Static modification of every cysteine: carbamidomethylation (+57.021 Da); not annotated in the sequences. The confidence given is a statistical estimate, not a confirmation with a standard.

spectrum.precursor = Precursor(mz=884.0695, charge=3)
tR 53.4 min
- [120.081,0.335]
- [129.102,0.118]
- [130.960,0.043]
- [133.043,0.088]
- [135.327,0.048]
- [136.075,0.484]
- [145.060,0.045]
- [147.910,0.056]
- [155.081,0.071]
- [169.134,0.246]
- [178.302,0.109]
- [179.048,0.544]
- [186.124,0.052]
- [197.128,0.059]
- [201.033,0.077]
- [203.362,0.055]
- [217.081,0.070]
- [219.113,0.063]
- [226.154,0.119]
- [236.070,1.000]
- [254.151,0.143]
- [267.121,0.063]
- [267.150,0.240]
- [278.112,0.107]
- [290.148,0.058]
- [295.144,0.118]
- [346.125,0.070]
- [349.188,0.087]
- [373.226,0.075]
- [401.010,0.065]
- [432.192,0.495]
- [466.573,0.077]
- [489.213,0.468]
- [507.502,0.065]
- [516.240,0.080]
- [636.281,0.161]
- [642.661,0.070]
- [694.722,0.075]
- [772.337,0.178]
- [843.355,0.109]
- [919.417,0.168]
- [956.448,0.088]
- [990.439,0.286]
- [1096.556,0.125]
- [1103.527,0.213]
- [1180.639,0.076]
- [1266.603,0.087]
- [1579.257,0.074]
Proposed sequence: FFYDQAFAIYGGVSGLYDFGPVGC, probability 90%
PTMs: only the fixed ones
Monoisotopic mass: 2649.1886 Da
Matched intensity: 72%
Backbone bonds with an ion: 10 of 23
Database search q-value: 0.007
Organism: Homo sapiens
Fragment matches: 120.081 (Imm-F); 133.043 (Imm-C(cam)); 136.075 (Imm-Y); 145.060 (internal SG); 155.081 (internal GP); 169.134 (internal PV-CO); 179.048 (y1); 197.128 (internal PV); 219.113 (internal AF); 236.070 (y2); 254.151 (internal GPV); 267.150 (a2); 278.112 (internal YGG); 290.148 (internal AFA); 295.144 (b2); 432.192 (y4); 489.213 (y5); 636.281 (y6); 772.337 (b6); 990.439 (b8); 1103.527 (b9); 1266.603 (b10)

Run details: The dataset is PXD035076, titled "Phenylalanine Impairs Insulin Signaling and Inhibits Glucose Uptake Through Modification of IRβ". The sample was sourced from Homo sapiens. The study asks whether phenylalanine impairs insulin signalling by modifying the insulin receptor. FLAG-tagged insulin receptor was expressed in HepG2 cells grown without or with methyl-phenylalanine, immunoprecipitated and analysed by LC-MS/MS to detect phenylalanylation of lysine 1057/1079 of the receptor beta chain. Recorded for this sample: strain: HepG2; material: cells; genotype: ectopic expression of FLAG-tagged insulin receptor; extract: anti-FLAG immunoprecipitate of insulin receptor, on-bead trypsin digest. Digestion protease: trypsin. The instrument was Orbitrap Fusion Lumos, and the fragmentation method was HCD.